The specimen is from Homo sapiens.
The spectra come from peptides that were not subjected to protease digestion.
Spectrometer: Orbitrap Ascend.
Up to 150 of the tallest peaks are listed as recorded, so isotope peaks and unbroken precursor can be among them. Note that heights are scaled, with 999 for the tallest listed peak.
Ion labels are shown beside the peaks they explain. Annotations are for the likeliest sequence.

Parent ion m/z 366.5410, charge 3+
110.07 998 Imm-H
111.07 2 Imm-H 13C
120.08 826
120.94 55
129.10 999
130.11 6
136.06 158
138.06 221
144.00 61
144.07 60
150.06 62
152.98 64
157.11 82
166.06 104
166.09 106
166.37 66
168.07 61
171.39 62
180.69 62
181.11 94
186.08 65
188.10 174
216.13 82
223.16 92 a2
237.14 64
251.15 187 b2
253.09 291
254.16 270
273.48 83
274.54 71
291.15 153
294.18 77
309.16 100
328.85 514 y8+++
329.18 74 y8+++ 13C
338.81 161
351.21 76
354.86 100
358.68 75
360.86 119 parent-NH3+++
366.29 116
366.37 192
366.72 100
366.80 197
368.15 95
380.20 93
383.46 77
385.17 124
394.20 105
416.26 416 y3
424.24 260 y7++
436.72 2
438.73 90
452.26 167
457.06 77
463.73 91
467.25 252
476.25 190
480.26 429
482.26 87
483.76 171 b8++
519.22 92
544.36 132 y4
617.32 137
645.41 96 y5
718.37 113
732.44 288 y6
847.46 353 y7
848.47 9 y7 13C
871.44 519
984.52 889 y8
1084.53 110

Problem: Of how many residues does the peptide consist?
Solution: Number of residues: 9.

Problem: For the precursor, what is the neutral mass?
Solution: 1096.601 Da = 3 × (m/z − 1.00728).

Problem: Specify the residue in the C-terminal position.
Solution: Leucine or isoleucine, i.e. L/I.

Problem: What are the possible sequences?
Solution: IHDSTKQRL
Certainty: 99%
Looks chimeric with: RPPEHTSKF (3+), giving 166.09 is y1 | 254.16 is b2 | 294.18 is y2 | 351.21 is b3 | 480.26 is b4 | 482.26 is y4 | 617.32 is b5 | 718.37 is b6